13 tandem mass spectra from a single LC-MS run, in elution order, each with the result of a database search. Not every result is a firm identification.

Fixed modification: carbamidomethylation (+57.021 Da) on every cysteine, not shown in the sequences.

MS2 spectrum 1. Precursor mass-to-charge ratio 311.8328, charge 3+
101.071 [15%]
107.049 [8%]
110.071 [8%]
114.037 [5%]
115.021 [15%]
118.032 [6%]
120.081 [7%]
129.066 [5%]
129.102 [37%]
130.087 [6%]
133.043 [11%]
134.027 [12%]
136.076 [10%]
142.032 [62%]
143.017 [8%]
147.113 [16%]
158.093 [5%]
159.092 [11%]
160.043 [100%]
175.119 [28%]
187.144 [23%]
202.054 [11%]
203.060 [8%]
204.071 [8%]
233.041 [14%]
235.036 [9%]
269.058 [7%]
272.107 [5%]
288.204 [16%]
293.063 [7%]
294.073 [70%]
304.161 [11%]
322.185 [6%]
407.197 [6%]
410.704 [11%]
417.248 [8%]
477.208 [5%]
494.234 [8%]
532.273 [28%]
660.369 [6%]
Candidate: ICKDEIR - 0.99
PTMs: only the fixed ones
Calculated monoisotopic mass: 932.4750 Da
Precursor mass error: +1.7 ppm
Fragment annotation:
immonium C(cam) 133.043
y1-NH3 158.093
y1 175.119
y2 288.204
y6++ 410.704
y3 417.248
y4 532.273
y5 660.369

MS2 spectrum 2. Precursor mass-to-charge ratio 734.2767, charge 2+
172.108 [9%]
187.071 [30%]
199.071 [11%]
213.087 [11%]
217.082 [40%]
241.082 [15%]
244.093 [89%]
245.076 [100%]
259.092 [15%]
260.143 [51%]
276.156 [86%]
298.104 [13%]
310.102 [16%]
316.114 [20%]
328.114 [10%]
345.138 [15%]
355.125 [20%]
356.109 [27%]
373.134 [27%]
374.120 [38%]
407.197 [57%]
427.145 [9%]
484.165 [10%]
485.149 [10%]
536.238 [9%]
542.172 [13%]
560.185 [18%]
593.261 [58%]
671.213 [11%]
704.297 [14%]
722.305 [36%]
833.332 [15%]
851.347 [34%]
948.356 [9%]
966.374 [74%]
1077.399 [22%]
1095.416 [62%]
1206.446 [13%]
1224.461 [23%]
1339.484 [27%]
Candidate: GADEEDEEGEMKE - 0.99
PTMs: none
Calculated monoisotopic mass: 1466.5355 Da
Precursor mass error: +2.3 ppm
Protein's organism: Bombyx mori
Fragment annotation:
int(AD) 187.071
int(DE-CO) 217.082
int(EE-H2O) 241.082
b3 244.093
int(DE) 245.076
int(EE) 259.092
int(MK) 260.143
y2 276.156
int(ADE-H2O) 298.104
int(ADE) 316.114
b4-H2O 355.125
int(DEE-H2O) 356.109
b4 373.134
int(DEE) 374.120
y3 407.197
b5-H2O 484.165
y4 536.238
y5 593.261
y6-H2O 704.297
y6 722.305
y7-H2O 833.332
y7 851.347
y8-H2O 948.356
y8 966.374
y9-H2O 1077.399
y9 1095.416
y10-H2O 1206.446
y10 1224.461
y11 1339.484

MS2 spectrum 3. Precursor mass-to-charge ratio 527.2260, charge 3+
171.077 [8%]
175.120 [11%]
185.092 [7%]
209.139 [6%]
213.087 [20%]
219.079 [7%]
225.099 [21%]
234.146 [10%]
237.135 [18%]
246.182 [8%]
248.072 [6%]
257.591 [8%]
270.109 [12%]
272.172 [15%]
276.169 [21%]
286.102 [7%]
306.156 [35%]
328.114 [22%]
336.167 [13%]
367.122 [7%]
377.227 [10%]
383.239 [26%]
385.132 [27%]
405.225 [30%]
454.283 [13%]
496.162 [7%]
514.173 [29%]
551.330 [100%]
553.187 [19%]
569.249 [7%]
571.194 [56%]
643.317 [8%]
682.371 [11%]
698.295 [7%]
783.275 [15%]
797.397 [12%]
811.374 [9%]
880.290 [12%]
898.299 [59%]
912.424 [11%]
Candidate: HSCEGPDDMPAHVK - 0.99
PTMs: only the fixed ones
Calculated monoisotopic mass: 1578.6555 Da
Precursor mass error: +0.4 ppm
Protein's organism: Bombyx mori
Fragment annotation:
int(PD-CO) 185.092
int(HV-CO) 209.139
int(PD) 213.087
b2 225.099
int(HV) 237.135
y2 246.182
int(SC) 248.072
b4++ 257.591
int(GPD) 270.109
y5++ 276.169
b5++ 286.102
int(PAH) 306.156
int(PDD) 328.114
b3-H2O 367.122
y3 383.239
b3 385.132
int(PAHV) 405.225
y4 454.283
b4-H2O 496.162
b4 514.173
y5 551.330
b5-H2O 553.187
b5 571.194
y6 682.371
b7 783.275
y7 797.397
b8-H2O 880.290
b8 898.299
y8 912.424

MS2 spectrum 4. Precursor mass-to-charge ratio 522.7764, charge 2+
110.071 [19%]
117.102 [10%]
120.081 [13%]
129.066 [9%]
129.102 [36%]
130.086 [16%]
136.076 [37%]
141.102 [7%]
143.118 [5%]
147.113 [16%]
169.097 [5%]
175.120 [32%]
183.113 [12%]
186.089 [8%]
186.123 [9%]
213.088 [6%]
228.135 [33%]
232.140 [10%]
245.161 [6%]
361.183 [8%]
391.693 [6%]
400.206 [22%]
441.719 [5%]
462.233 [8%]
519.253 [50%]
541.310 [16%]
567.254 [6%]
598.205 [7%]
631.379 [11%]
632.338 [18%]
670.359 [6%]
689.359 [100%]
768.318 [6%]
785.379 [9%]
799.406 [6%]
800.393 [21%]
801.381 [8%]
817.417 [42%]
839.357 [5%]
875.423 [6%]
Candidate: GAVQGLGTADR - 0.99
PTMs: none
Calculated monoisotopic mass: 1043.5360 Da
Precursor mass error: +2.2 ppm
Protein's organism: Bombyx mori
Fragment annotation:
b2 129.066
y1 175.120
int(QG) 186.089
b3 228.135
y3 361.183
y8-H2O++ 400.206
y4 462.233
y5 519.253
y6 632.338
y7 689.359
y8-H2O 799.406
y8-NH3 800.393
y8 817.417

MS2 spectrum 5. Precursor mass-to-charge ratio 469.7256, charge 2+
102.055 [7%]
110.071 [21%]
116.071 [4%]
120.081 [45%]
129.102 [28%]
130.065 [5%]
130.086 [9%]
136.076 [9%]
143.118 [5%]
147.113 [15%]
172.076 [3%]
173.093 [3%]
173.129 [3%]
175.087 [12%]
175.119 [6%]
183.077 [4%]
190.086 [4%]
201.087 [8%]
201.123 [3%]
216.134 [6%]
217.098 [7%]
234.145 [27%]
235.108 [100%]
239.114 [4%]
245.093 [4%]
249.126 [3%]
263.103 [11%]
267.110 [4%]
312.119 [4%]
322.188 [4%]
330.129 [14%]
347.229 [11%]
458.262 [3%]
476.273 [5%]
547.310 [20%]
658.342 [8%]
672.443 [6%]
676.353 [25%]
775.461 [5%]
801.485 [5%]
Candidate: DFEAEISK - 0.99
PTMs: none
Calculated monoisotopic mass: 937.4393 Da
Precursor mass error: -2.8 ppm
Protein's organism: Bombyx mori
Fragment annotation:
immonium E 102.055
immonium F 120.081
y1-H2O 129.102
y1-NH3 130.086
y1 147.113
int(EA-CO) 173.093
int(IS-CO) 173.129
int(EA-H2O) 183.077
int(EA) 201.087
int(IS) 201.123
y2-H2O 216.134
y2 234.145
a2 235.108
b2-H2O 245.093
b2 263.103
int(EAE-H2O) 312.119
int(EAE) 330.129
y3 347.229
y4-H2O 458.262
y4 476.273
y5 547.310
y6-H2O 658.342
y6 676.353

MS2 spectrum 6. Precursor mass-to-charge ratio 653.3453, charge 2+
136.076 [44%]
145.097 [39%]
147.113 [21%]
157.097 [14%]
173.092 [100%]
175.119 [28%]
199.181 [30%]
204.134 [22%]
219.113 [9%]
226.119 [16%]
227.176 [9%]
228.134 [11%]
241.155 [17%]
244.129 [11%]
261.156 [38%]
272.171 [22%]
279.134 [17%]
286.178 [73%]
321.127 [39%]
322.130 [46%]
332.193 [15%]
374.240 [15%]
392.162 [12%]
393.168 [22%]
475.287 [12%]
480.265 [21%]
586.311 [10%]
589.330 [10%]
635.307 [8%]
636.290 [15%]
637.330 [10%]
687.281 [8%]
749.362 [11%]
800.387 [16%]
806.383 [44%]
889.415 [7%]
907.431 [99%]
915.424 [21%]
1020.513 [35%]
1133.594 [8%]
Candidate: TALITGCNTGIGK - 0.98
PTMs: only the fixed ones
Calculated monoisotopic mass: 1304.6758 Da
Precursor mass error: +0.2 ppm
Fragment annotation:
a2 145.097
y1 147.113
b2 173.092
int(LI-CO) 199.181
y2 204.134
int(LI) 227.176
int(GIG) 228.134
b3 286.178
y4 374.240
y5 475.287
y6 589.330
y7 749.362
y8 806.383
y9-H2O 889.415
y9 907.431
b9-NH3 915.424
y10 1020.513
y11 1133.594

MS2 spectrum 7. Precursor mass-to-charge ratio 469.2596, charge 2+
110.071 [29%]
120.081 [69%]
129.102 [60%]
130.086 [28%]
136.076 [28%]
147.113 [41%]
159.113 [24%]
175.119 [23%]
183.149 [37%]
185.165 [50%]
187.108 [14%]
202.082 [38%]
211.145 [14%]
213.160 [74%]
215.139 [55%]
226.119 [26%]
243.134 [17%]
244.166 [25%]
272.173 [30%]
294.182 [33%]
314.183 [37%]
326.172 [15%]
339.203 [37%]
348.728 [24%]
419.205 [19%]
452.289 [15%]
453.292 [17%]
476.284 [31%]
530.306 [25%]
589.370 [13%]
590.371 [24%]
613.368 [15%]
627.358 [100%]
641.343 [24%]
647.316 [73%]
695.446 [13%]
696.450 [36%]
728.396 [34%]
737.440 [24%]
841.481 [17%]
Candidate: SNFITSIR - 0.90
PTMs: none
Calculated monoisotopic mass: 936.5029 Da
Precursor mass error: +1.9 ppm
Protein's organism: Bombyx mori
Fragment annotation:
immonium F 120.081
y1 175.119
b2 202.082
y4 476.284
y5 589.370

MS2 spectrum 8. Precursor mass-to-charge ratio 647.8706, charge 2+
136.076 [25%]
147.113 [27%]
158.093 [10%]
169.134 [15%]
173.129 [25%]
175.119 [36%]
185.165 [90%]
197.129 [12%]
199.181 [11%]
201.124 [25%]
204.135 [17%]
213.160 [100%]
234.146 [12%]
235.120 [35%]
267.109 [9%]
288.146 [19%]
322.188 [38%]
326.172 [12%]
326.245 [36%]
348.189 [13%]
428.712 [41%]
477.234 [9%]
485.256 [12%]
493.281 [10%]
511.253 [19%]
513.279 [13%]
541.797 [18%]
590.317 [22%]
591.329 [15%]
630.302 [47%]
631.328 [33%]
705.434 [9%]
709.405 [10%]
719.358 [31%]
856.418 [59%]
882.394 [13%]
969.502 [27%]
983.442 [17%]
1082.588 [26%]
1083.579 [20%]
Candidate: IVLLHELENSK - 0.99
PTMs: none
Calculated monoisotopic mass: 1293.7293 Da
Precursor mass error: -2.0 ppm
Fragment annotation:
y1 147.113
a2 185.165
b2 213.160
y2 234.146
int(HE) 267.109
b3 326.245
y3 348.189
y7++ 428.712
y4 477.234
y8++ 485.256
int(LLHE) 493.281
y9++ 541.797
y5 590.317
y10++ 591.329
b6 705.434
y6 719.358
y7 856.418
y8 969.502
y9 1082.588

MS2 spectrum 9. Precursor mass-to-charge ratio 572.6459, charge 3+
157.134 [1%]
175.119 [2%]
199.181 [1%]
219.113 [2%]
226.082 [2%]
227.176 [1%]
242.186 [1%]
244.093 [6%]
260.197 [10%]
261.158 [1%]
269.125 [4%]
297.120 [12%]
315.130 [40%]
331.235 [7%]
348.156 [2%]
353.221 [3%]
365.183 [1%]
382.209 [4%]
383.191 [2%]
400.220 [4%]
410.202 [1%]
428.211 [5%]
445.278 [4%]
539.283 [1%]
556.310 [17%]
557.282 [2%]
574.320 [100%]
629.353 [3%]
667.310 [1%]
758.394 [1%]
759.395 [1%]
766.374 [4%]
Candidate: KPLFAVSNTEGFLHR - 0.60
Fragment annotation:
y1 175.119
y5 629.353
y6 758.394

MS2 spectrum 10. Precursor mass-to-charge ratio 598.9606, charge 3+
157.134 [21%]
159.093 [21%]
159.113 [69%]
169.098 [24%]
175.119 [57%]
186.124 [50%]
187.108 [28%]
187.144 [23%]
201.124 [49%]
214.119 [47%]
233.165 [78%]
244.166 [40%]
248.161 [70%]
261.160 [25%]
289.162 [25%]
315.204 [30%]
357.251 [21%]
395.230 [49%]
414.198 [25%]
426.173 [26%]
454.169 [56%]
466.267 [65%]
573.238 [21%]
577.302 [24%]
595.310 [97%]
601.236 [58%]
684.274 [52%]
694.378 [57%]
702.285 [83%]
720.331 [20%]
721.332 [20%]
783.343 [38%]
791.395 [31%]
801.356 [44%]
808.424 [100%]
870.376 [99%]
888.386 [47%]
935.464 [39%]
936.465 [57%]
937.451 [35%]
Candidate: DSNHFTVSVNVEAFTK - 0.99
PTMs: none
Calculated monoisotopic mass: 1793.8584 Da
Precursor mass error: +0.9 ppm
Fragment annotation:
int(VS-CO) 159.113
int(VS-H2O) 169.098
int(VN-CO) 186.124
int(VS) 187.108
int(TV) 201.124
int(VN) 214.119
y2 248.161
y3 395.230
int(NVEA) 414.198
a4 426.173
b4 454.169
y4 466.267
y5-H2O 577.302
y5 595.310
b5 601.236
b6-H2O 684.274
y6 694.378
b6 702.285
b7-H2O 783.343
y7-NH3 791.395
b7 801.356
y7 808.424
b8-H2O 870.376
b8 888.386

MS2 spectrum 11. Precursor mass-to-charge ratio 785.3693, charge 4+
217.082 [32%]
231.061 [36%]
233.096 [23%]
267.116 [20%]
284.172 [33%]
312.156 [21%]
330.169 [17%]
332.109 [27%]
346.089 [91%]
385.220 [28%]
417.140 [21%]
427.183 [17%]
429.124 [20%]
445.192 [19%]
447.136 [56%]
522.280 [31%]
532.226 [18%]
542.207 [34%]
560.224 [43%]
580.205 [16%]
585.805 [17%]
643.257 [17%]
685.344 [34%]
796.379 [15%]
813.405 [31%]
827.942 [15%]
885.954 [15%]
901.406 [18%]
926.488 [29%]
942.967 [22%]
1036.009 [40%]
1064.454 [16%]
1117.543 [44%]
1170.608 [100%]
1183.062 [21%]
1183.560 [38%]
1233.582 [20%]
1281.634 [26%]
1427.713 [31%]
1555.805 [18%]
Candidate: ITDDDLTMYWDDVKEQPFLQYHTHK - 0.99
PTMs: none
Calculated monoisotopic mass: 3137.4441 Da
Precursor mass error: +1.3 ppm
Fragment annotation:
int(TD) 217.082
int(DD) 231.061
int(TM) 233.096
y2 284.172
b3-H2O 312.156
b3 330.169
int(TDD) 332.109
int(DDD) 346.089
y3 385.220
int(WDD) 417.140
b4-H2O 427.183
b4 445.192
int(TDDD) 447.136
y4 522.280
a5 532.226
b5-H2O 542.207
b5 560.224
int(YWDD) 580.205
y9++ 585.805
y5 685.344
y6-NH3 796.379
y6 813.405
y13++ 827.942
y7 926.488
y15++ 942.967
y16++ 1036.009
y17++ 1117.543
y9 1170.608
y18++ 1183.062
y18++ iso1 1183.560
y19++ 1233.582
y10-NH3 1281.634
y11 1427.713
y12 1555.805

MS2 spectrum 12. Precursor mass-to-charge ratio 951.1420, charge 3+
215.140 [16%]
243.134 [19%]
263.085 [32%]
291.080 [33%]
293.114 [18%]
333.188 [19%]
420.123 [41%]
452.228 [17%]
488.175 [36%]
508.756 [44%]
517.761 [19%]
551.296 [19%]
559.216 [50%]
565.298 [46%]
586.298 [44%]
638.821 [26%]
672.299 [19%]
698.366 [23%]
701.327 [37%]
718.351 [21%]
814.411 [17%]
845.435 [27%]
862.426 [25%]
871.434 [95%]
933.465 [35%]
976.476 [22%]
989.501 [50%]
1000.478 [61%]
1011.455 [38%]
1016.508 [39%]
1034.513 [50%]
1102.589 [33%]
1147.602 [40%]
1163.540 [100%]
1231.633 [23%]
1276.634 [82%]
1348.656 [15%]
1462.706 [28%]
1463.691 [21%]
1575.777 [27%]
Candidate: RTLSSSTEATIEIDALYEGIDFYTR - 0.99
PTMs: none
Calculated monoisotopic mass: 2850.3923 Da
Precursor mass error: +4.1 ppm
Fragment annotation:
int(TL) 215.140
int(IE) 243.134
int(YE) 293.114
b10-H2O++ 508.756
b10++ 517.761
b11-H2O++ 565.298
y4 586.298
b12++ 638.821
y5 701.327
y6 814.411
b8 862.426
y7 871.434
b9 933.465
y8 1000.478
b10-H2O 1016.508
b10 1034.513
b11 1147.602
y9 1163.540
b12 1276.634
y12 1462.706
b15 1575.777

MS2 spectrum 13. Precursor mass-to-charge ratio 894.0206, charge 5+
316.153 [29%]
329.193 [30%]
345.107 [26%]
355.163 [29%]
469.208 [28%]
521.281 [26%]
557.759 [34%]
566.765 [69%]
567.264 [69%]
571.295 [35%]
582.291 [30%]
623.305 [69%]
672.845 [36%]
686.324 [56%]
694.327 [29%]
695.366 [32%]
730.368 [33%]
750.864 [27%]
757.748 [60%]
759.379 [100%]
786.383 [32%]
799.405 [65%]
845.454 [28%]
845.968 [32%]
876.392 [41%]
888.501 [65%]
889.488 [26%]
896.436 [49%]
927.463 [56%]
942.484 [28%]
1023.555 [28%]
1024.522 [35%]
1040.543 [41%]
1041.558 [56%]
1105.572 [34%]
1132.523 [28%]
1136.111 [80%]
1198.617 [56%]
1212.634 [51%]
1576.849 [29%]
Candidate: AAEHAHLWSELVFLYDKYEEYDNAALTMMQHPTEAWR - 0.90
PTMs: none
Calculated monoisotopic mass: 4465.0572 Da
Precursor mass error: +2.1 ppm
Protein's organism: Bombyx mori
Fragment annotation:
b10-H2O++ 557.759
b10++ 566.765
b10++ iso1 567.264
b11++ 623.305
b12++ 672.845
y11++ 694.327
b7 730.368
y12++ 750.864
y6 759.379
y13++ 786.383
y7 896.436
b10 1132.523

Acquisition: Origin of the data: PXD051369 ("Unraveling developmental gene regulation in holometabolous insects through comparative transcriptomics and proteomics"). The sample originates from Bombyx mori. The sample: material: whole animal; time: egg, freshly laid (white); stage: egg. The enzyme used for digestion was trypsin. Recorded with HCD fragmentation (instrument: Orbitrap Exploris 480).